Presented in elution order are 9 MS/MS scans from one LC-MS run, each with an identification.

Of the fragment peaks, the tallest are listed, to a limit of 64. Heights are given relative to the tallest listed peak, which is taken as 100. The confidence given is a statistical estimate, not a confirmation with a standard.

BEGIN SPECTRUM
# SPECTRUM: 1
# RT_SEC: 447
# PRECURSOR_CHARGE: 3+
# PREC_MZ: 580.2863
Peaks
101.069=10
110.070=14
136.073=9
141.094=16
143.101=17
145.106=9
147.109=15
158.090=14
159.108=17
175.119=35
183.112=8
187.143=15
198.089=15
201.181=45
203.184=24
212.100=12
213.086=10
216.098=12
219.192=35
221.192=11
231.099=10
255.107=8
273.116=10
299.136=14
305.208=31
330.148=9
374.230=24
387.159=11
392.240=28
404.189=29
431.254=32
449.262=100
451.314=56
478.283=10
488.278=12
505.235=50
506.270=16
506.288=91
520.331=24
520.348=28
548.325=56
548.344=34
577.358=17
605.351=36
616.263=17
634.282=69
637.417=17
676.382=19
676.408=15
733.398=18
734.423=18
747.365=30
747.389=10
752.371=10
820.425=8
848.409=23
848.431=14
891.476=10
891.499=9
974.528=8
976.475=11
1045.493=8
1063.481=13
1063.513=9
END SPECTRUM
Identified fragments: 175.119: y1+; 404.189: y4+; 505.235: y5+; 634.282: y6+; 747.365: y7+; 848.409: y8+; 976.475: y10+; 1063.513: y11+; 392.240: b1+; 449.262: b2+; 548.344: b3+; 676.382: b4+; 891.476: b7+; 158.090: y1-NH3+; 273.116: y2-NH3+; 387.159: y4-NH3+; 616.263: y6-H2O+; 1045.493: y11-H2O+; 431.254: b2-H2O+; 974.528: b8-H2O+; 520.348: a3+; 198.089: int. QS-H2O; 213.086: int. ET-H2O; 216.098: int. QS; 231.099: int. ET; 101.069: imm. Q
Sequences that fit: {"[+304.2054]-SGVQSGATLETGGDR": "99%"}
Molecular formula: C63[13C]7H119N22[15N]O28
Bonds covered: 11 of 14
Measured neutral mass: 1737.837 Da
Order taken from the database: G6-A7, G12-D14

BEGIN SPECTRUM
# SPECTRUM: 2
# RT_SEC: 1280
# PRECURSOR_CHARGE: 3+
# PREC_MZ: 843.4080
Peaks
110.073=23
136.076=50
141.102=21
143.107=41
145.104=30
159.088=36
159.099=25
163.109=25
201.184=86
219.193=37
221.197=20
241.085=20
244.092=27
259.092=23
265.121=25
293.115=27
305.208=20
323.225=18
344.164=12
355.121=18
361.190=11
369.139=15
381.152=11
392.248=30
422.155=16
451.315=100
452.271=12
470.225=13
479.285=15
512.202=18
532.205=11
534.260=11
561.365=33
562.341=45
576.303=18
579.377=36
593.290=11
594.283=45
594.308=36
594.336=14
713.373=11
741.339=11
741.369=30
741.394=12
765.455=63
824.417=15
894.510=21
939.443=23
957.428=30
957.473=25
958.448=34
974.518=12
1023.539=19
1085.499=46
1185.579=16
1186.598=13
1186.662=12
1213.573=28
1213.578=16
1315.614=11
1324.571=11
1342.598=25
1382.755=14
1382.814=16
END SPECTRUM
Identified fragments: 451.315: y1+; 579.377: y2+; 765.455: y3+; 894.510: y4+; 1023.539: y5+; 1186.598: y6+; 392.248: b1+; 479.285: b2+; 594.308: b3+; 741.369: b4+; 957.428: b6+; 1085.499: b7+; 1213.573: b8+; 1342.598: b9+; 561.365: y2-H2O+; 562.341: y2-NH3+; 576.303: b3-H2O+; 824.417: b5-H2O+; 939.443: b6-H2O+; 1324.571: b9-H2O+; 713.373: a4+; 244.092: int. DQ; 259.092: int. EE; 293.115: int. EY; 422.155: int. EYE; 136.076: imm. Y
Sequences that fit: {"[+304.2054]-SSDFTDQQEYEEWQK[+304.2054]": "99%"}
Molecular formula: C97[13C]14H162N26[15N]2O39
Bonds covered: 13 of 14
Measured neutral mass: 2527.202 Da
Order taken from the database: T5-D6

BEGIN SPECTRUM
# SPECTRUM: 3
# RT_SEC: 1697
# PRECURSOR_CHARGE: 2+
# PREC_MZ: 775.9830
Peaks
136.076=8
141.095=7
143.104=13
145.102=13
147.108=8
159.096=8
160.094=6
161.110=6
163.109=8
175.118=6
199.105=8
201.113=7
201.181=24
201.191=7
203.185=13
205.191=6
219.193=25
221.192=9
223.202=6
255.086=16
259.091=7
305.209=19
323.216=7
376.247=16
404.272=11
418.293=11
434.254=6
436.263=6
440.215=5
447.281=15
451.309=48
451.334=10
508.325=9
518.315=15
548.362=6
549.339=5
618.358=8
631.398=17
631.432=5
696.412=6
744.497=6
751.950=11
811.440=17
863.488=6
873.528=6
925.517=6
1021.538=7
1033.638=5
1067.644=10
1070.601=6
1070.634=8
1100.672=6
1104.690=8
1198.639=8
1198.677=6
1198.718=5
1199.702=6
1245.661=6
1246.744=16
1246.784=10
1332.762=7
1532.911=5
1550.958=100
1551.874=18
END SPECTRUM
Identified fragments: 451.309: y1+; 1033.638: y6+; 1104.690: y7+; 376.247: b1+; 447.281: b2+; 518.315: b3+; 631.398: b4+; 744.497: b5+; 1100.672: b8+; 508.325: y6-H2O++; 1550.958: precursor+; 305.209: tag ion
Sequences that fit: {"[+304.2054]-AAALLQLDK[+304.2054]": "90%"}
Molecular formula: C56[13C]14H123N17[15N]2O19
Bonds covered: 6 of 8
Measured neutral mass: 1549.951 Da
Order taken from the database: Q6-D8

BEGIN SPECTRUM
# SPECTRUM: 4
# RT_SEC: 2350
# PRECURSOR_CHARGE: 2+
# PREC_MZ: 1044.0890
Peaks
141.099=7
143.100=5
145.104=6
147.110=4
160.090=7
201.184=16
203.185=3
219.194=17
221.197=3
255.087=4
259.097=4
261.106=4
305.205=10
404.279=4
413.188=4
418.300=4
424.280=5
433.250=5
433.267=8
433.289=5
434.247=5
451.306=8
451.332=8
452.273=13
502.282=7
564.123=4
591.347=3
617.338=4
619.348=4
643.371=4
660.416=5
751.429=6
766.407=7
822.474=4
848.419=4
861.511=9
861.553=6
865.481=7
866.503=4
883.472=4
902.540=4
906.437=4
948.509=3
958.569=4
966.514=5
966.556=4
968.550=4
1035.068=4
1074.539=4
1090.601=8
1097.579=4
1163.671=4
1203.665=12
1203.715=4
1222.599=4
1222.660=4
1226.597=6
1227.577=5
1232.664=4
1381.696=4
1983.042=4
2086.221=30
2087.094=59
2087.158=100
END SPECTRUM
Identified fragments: 451.306: y1+; 1222.660: y8+; 433.267: b1+; 619.348: b2+; 766.407: b3+; 865.481: b4+; 966.514: b5+; 1097.579: b6+; 1226.597: b7+; 948.509: b5-H2O+; 591.347: a2+; 1035.068: precursor-H2O++
Sequences that fit: {"[+304.2054]-QWFVTMEPLAEK[+304.2054]": "90%"}
Molecular formula: C83[13C]14H151N21[15N]2O25S
Bonds covered: 8 of 11
Measured neutral mass: 2086.163 Da
Order taken from the database: P8-E11

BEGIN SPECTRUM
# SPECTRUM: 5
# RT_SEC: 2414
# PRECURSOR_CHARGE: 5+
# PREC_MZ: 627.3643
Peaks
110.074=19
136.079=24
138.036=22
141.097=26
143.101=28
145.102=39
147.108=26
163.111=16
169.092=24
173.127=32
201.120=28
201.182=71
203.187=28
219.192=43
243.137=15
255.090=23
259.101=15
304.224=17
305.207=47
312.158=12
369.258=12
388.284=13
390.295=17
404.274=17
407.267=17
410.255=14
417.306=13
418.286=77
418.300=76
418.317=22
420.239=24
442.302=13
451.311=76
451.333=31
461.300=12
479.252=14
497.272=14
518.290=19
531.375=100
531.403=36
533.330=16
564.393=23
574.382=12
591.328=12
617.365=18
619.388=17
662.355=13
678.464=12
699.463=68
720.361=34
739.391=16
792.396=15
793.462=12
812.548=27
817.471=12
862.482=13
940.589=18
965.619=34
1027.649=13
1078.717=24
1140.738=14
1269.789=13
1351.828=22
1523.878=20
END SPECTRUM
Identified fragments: 451.311: y1+; 442.302: y2++; 1351.828: y8+; 418.300: b1+; 531.375: b2+; 699.463: b4+; 812.548: b5+; 940.589: b6+; 1027.649: b7+; 1140.738: b8+; 1269.789: b9+; 817.471: y11-H2O++; 390.295: a1+; 497.272: int. PAIQS
Sequences that fit: {"[+304.2054]-LIPAIQSIEIVEGNGGPGTVK[+304.2054]K[+304.2054]": "90%"}
Molecular formula: C120[13C]21H242N35[15N]3O40
Bonds covered: 11 of 21
Measured neutral mass: 3131.785 Da
Order taken from the database: P3-A4, I10-N14, G15-V20

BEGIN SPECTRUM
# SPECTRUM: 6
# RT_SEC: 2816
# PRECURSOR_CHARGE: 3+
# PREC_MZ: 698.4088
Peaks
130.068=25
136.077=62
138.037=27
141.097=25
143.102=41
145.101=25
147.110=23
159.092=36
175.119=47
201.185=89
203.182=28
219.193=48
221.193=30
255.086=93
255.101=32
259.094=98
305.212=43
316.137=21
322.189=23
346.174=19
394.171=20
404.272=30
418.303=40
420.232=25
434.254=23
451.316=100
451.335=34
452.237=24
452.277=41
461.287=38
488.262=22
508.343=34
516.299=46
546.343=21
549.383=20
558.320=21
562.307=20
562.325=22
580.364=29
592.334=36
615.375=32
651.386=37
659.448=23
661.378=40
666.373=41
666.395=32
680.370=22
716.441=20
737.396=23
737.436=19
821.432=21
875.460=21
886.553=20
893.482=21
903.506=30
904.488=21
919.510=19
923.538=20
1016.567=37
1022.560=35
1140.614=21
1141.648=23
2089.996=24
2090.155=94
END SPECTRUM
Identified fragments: 451.316: y1+; 580.364: y2+; 651.386: y3+; 434.254: b1+; 562.307: b3+; 661.378: b4+; 1016.567: b7+; 305.212: tag ion
Sequences that fit: {"[+304.2054]-EAGVQNLVLTLAEK[+304.2054]": "90%"}
Molecular formula: C79[13C]14H161N23[15N]2O28
Bonds covered: 7 of 13
Measured neutral mass: 2092.205 Da
Order taken from the database: A2-G3, Q5-L7, V8-L11

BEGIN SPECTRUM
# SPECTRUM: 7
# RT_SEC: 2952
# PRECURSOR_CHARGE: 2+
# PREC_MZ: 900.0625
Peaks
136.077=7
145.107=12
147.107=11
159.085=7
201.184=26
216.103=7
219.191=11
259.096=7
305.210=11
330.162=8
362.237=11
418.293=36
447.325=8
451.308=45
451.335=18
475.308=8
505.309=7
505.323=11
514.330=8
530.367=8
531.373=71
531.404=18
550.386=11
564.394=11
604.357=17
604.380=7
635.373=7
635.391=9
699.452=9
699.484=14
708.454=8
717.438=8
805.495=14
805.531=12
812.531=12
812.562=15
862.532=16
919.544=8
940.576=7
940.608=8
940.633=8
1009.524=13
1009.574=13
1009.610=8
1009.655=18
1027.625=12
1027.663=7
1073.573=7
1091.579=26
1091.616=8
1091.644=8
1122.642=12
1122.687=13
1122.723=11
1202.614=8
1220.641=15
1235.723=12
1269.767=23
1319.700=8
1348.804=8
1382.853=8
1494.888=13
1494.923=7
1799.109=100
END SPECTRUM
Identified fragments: 564.394: y2+; 362.237: b1+; 604.357: b3+; 717.438: b4+; 1122.642: b7+; 1235.723: b8+; 1348.804: b9+; 451.308: y5-H2O++; 447.325: a2+; 1799.109: precursor+; 136.077: imm. Y
Sequences that fit: {"[+304.2054]-GIEIYELIIK[+304.2054]": "99%"}
Molecular formula: C71[13C]14H143N17[15N]2O22
Bonds covered: 6 of 9
Measured neutral mass: 1798.110 Da
Order taken from the database: I2-E3, Y5-L7

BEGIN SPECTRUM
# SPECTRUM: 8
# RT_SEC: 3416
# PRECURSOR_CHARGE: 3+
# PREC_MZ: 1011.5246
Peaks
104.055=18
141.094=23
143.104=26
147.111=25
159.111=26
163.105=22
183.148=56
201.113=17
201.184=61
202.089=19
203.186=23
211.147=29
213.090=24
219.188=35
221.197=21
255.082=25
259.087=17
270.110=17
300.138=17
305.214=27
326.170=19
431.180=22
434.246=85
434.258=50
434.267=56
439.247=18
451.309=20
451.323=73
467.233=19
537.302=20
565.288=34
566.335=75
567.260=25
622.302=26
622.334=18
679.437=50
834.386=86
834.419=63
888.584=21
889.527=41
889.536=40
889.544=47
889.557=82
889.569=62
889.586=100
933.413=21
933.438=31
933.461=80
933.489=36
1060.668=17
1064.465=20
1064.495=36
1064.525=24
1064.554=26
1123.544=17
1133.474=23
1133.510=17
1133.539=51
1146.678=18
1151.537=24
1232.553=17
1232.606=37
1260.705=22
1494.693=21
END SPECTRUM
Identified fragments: 451.323: y1+; 566.335: y2+; 679.437: y3+; 889.569: y5+; 434.258: b1+; 565.288: b2+; 834.386: b5+; 933.461: b6+; 1064.495: b7+; 1151.537: b8+; 1494.693: b11+; 1133.539: b8-H2O+; 1232.606: b9-H2O+; 537.302: a2+; 1123.544: a8+; 270.110: int. GPD; 431.180: int. SVED; 104.055: imm. M; 305.214: tag ion
Sequences that fit: {"[+304.2054]-EMGPDVMSVEDFMNSGLPLLDK[+304.2054]": "99%"}
Molecular formula: C118[13C]14H214N30[15N]2O42S3
Bonds covered: 11 of 21
Measured neutral mass: 3031.552 Da
Order taken from the database: G3-D5, V9-D11, F12-L17, P18-L19

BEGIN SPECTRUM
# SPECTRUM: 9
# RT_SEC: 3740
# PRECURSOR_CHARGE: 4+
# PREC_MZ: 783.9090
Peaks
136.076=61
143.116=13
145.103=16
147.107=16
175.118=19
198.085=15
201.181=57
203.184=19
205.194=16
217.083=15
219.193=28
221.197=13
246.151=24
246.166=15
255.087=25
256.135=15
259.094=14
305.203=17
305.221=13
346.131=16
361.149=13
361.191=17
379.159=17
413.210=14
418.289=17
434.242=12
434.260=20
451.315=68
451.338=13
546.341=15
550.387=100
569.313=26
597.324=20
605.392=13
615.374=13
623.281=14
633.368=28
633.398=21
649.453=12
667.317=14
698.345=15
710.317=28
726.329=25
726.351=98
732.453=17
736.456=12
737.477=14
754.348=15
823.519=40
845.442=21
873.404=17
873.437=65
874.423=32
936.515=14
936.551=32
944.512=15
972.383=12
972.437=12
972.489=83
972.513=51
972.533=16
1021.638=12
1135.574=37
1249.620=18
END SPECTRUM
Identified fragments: 451.315: y1+; 550.387: y2+; 649.453: y3+; 823.519: y5+; 1021.638: y7+; 434.260: b1+; 597.324: b2+; 726.351: b3+; 873.437: b4+; 972.489: b5+; 1135.574: b6+; 1249.620: b7+; 569.313: a2+; 217.083: int. TD; 361.149: int. YNT-H2O; 379.159: int. YNT; 136.076: imm. Y
Sequences that fit: {"[+304.2054]-EYEFVYNTLTDTEMAVVSSVVK[+304.2054]": "99%"}
Molecular formula: C127[13C]14H222N30[15N]2O45S
Bonds covered: 12 of 21
Measured neutral mass: 3131.607 Da
Order taken from the database: T8-A15

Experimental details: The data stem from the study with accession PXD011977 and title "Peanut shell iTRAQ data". This one is from Arachis hypogaea. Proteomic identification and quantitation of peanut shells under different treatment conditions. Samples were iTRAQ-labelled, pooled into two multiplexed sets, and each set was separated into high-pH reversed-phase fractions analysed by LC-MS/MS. Sample conditions: run type: fraction series; material: shell; extract: high-pH reversed-phase peptide fraction; itraq channels: mixed treatment conditions. Peptides were produced with trypsin as the protease. Instrument: TripleTOF 5600.